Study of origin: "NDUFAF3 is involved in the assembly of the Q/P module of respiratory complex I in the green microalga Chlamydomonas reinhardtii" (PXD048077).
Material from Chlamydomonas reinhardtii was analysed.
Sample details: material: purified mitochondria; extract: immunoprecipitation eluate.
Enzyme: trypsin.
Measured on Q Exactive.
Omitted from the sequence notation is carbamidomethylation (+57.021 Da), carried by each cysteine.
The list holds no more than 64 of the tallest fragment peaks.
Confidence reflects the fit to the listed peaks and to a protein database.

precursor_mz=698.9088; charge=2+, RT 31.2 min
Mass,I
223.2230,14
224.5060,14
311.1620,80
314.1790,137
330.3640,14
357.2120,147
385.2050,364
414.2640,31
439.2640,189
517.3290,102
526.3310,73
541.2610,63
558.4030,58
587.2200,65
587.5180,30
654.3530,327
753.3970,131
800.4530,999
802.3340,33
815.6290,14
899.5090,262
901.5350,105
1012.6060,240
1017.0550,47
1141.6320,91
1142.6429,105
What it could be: {"AIAELVPDAKELK": "90%"}
Formula: C63H109N15O20
Calculated mass: 1395.7973 Da
Precursor error: +4.1 ppm
Backbone bonds with an ion: 5 of 12
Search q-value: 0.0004
Source protein: DEAD box RNA helicase (CHLRE_01g033832v5, A0A2K3E6X5)
Order not fixed by the main ion series: A1-A3, P7-A9, K10-K13
Fragment annotation:
517.3290  y4
800.4530  y7
899.5090  y8
1012.6060  y9
1141.6320  y10
385.2050  b4
357.2120  a4
1142.6429  y10 M+1